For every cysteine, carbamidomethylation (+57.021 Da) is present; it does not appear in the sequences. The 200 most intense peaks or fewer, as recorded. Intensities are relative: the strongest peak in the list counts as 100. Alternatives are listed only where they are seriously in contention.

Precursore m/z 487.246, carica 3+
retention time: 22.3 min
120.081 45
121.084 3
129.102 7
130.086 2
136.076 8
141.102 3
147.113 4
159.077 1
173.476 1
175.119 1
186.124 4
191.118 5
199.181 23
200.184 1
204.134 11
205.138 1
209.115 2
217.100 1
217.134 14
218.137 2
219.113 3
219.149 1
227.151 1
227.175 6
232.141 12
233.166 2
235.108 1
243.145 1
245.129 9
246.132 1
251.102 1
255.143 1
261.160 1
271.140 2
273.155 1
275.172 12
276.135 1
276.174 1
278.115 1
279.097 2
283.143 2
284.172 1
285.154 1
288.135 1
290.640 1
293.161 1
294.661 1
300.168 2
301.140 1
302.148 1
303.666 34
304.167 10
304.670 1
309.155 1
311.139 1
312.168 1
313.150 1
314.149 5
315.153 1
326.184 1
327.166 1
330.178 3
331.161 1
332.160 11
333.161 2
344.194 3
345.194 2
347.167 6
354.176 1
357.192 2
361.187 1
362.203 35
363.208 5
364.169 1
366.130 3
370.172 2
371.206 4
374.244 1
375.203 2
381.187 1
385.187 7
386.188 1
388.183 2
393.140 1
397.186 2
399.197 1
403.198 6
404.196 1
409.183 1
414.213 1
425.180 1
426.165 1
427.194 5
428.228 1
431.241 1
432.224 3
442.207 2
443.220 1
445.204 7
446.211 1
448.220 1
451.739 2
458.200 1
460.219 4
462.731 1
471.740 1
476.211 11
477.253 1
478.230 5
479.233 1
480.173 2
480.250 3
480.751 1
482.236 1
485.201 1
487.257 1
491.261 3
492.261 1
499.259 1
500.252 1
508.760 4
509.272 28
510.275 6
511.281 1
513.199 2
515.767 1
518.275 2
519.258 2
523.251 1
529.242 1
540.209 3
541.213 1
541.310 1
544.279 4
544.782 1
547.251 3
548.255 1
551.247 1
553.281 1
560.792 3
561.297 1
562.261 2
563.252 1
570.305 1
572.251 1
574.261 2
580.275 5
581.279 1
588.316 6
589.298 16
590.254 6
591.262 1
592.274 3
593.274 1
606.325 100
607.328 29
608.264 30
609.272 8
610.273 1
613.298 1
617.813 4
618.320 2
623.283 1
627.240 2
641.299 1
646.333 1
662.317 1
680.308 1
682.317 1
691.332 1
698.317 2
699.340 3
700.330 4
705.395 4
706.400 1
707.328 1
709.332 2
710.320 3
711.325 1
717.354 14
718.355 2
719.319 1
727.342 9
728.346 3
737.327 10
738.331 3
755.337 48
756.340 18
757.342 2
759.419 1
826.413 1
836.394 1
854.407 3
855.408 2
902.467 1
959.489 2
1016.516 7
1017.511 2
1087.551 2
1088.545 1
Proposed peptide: K(gg)SDYFVPFSAGK (confidence 99%)
Chemical formula: C68H98N16O20
Calculated monoisotopic mass: 1458.7143 Da
Share of listed intensity explained: 70%
Backbone bonds with an ion: 10 of 11
Precursor neutral mass: 1458.716 Da
Annotated peaks: imm(F) = 120.081 | imm(F) iso1 = 121.084 | y1-H2O = 129.102 | y1-NH3 = 130.086 | imm(Y) = 136.076 | y1 = 147.113 | int(SA) = 159.077 | y2-H2O = 186.124 | y2 = 204.134 | y2 iso1 = 205.138 | int(FS-H2O) = 217.100 | int(PF-CO) = 217.134 | int(PF-CO) iso1 = 218.137 | int(FS) = 235.108 | int(PF) = 245.129 | int(PF) iso1 = 246.132 | int(DY-CO) = 251.102 | y5(2+) = 255.143 | y3 = 275.172 | y3 iso1 = 276.174 | int(DY) = 279.097 | int(YF-CO) = 283.143 | y6-H2O(2+) = 294.661 | y6(2+) = 303.666 | y6(2+) iso1 = 304.167 | y6(2+) iso2 = 304.670 | int(YF) = 311.139 | b2-H2O = 312.168 | b2-NH3 = 313.150 | int(PFS-H2O) = 314.149 | int(PFS-H2O) iso1 = 315.153 | b2 = 330.178 | int(PFS) = 332.160 | int(PFS) iso1 = 333.161 | y4-H2O = 344.194 | y4 = 362.203 | y4 iso1 = 363.208 | int(SDY) = 366.130 | int(PFSA) = 403.198 | int(DYF) = 426.165 | b3-H2O = 427.194 | b3 = 445.204 | b3 iso1 = 446.211 | int(PFSAG) = 460.219 | y5-H2O = 491.261 | y5-H2O iso1 = 492.261 | y9-H2O(2+) = 499.259 | y5 = 509.272 | y5 iso1 = 510.275 | y5 iso2 = 511.281 | int(SDYF) = 513.199 | a4 = 580.275 | a4 iso1 = 581.279 | y6-H2O = 588.316 | y6-NH3 = 589.298 | b4-H2O = 590.254 | b4-H2O iso1 = 591.262 | y6 = 606.325 | y6 iso1 = 607.328 | b4 = 608.264 | b4 iso1 = 609.272 | b4 iso2 = 610.273 | y7 = 705.395 | y7 iso1 = 706.400 | a5 = 727.342 | a5 iso1 = 728.346 | b5-H2O = 737.327 | b5-H2O iso1 = 738.331 | b5 = 755.337 | b5 iso1 = 756.340 | b5 iso2 = 757.342 | a6 = 826.413 | b6-H2O = 836.394 | b6 = 854.407 | b6 iso1 = 855.408

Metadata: Species of origin: Mus musculus. Recorded for this sample: material: liver tissue; health: tumour-adjacent tissue. Proteins were digested with trypsin. How were the spectra acquired? On Orbitrap Fusion, using HCD.